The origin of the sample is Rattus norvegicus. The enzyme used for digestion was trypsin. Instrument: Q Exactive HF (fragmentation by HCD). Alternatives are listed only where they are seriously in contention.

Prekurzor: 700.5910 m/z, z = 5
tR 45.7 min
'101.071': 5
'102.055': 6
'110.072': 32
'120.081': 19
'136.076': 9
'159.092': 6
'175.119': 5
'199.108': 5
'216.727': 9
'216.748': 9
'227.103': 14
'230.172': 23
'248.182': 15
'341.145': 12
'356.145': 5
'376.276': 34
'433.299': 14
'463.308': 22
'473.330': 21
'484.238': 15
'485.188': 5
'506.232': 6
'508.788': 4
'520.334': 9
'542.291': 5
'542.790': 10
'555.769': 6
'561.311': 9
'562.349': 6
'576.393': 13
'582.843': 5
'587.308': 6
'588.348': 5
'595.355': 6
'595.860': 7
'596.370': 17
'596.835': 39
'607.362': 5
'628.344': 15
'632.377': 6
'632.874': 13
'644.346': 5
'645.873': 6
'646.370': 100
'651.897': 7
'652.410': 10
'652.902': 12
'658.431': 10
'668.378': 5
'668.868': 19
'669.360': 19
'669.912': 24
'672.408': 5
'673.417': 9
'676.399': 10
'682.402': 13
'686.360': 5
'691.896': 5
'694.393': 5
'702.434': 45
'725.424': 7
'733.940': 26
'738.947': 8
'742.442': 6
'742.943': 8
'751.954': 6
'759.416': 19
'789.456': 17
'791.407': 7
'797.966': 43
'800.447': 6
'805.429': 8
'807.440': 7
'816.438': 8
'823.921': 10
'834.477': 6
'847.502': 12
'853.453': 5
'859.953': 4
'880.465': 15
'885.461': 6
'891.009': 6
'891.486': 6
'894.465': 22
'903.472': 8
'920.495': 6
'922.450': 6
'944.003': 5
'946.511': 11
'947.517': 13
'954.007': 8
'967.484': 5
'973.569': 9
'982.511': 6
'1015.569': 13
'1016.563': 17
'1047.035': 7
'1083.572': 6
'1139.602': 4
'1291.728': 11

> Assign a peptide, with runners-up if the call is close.
#1 (tmt)-EK(tmt)EEFAVPENSSVQQFK(tmt)EEISK(tmt) [almost certain]

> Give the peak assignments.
{"646.37": "b7²⁺", "797.97": "y9²⁺", "596.84": "b6²⁺", "376.28": "y1", "733.94": "y8²⁺", "669.91": "y7²⁺", "230.17": "tag ion", "463.31": "y2", "894.47": "b12-H2O²⁺", "120.08": "imm F", "759.42": "b9²⁺", "596.37": "y6²⁺", "789.46": "y9-NH3²⁺", "227.10": "PE internal", "576.39": "y3", "341.15": "PEN internal", "847.50": "y10²⁺", "1291.73": "b7", "561.31": "b5²⁺", "903.47": "b12²⁺", "816.44": "b10²⁺", "807.44": "b10-H2O²⁺", "725.42": "y8-NH3²⁺", "834.48": "y5", "102.06": "imm E", "891.01": "y11²⁺", "199.11": "PE-CO internal", "944.00": "b13-H2O²⁺", "101.07": "imm Q", "859.95": "b11²⁺"}

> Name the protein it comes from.
Ubiquilin-1 (Ubqln1, Q9JJP9), residues 37 to 58.

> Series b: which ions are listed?
b5, b6, b7, b9, b10, b11 and b12.

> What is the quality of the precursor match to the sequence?
Taking 700.5886 as the calculated m/z, the error equals +3.5 ppm.

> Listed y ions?
y1, y2, y3, y5, y6, y7, y8, y9, y10 and y11.